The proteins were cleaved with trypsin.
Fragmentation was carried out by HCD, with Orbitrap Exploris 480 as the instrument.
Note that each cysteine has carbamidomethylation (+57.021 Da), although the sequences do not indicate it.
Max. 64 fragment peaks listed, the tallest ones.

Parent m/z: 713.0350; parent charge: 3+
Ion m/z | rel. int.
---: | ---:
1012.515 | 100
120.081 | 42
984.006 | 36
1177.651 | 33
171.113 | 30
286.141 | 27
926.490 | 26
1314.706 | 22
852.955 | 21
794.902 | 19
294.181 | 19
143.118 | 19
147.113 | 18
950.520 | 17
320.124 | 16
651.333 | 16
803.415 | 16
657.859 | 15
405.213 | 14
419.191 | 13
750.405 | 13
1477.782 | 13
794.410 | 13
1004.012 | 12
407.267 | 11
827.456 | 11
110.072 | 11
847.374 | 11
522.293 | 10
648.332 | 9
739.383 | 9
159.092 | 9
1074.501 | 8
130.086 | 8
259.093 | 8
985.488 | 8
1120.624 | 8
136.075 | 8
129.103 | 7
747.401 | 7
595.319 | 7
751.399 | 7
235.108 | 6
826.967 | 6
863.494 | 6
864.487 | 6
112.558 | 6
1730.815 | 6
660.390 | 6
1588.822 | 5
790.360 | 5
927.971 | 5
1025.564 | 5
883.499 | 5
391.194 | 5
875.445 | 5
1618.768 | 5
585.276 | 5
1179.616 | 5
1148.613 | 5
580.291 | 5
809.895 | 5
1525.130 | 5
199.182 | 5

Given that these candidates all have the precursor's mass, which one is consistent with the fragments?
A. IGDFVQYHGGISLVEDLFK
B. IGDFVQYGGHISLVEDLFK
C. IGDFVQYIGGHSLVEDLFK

IGDFVQYHGGISLVEDLFK, listed as A.

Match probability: 0.99
Peak annotations:
m/z 147.113: y(1)
m/z 294.181: y(2)
m/z 407.267: y(3)
m/z 522.293: y(4)
m/z 651.333: y(5)
m/z 750.405: y(6)
m/z 863.494: y(7)
m/z 950.520: y(8)
m/z 1120.624: y(10)
m/z 1177.651: y(11)
m/z 1314.706: y(12)
m/z 657.859: y(12)++
m/z 1477.782: y(13)
m/z 739.383: y(13)++
m/z 803.415: y(14)++
m/z 852.955: y(15)++
m/z 926.490: y(16)++
m/z 984.006: y(17)++
m/z 1012.515: y(18)++
m/z 171.113: b(2)
m/z 286.141: b(3)
m/z 1074.501: b(10)
m/z 1730.815: b(16)
m/z 129.103: y(1)-H2O
m/z 130.086: y(1)-NH3
m/z 1588.822: y(14)-NH3
m/z 794.410: y(14)-H2O++
m/z 794.902: y(14)-NH3++
m/z 1004.012: y(18)-NH3++
m/z 143.118: a(2)
m/z 320.124: internal GDF
m/z 419.191: internal GDFV
m/z 110.072: Imm-H
m/z 120.081: Imm-F
m/z 136.075: Imm-Y